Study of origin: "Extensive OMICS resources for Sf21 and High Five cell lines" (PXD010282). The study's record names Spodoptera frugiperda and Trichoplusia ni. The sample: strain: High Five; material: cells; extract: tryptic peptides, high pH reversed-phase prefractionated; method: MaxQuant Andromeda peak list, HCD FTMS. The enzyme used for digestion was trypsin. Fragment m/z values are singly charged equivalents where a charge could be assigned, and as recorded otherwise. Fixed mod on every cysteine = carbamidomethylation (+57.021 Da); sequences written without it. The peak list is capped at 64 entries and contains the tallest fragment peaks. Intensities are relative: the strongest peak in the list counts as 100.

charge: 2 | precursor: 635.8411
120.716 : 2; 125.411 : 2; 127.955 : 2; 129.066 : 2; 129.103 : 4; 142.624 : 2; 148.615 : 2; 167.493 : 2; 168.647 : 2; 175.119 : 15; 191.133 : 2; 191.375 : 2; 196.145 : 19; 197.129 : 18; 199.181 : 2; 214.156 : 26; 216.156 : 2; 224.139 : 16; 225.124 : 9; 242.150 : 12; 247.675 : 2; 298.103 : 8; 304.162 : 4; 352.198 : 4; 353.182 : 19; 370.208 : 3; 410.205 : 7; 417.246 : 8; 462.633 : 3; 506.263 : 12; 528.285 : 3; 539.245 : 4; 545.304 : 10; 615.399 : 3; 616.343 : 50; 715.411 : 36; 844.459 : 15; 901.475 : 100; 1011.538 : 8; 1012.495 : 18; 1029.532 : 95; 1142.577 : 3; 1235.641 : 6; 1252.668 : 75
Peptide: QLQGEVAQLER (confident)
Mods: none
Chemical formula: C53H91N17O19
Monoisotopic mass: 1269.6677 Da
Bonds covered: 9 of 10
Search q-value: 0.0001
Organism: Trichoplusia ni
Neutral mass: 1269.668 Da
Annotation: 175.119 = y1, 214.156 = a2, 224.139 = b2-H2O, 225.124 = b2-NH3, 242.150 = b2, 304.162 = y2, 352.198 = b3-H2O, 353.182 = b3-NH3, 370.208 = b3, 410.205 = b4-NH3, 417.246 = y3, 506.263 = y9-H2O++, 539.245 = b5-NH3, 545.304 = y4, 616.343 = y5, 715.411 = y6, 844.459 = y7, 901.475 = y8, 1029.532 = y9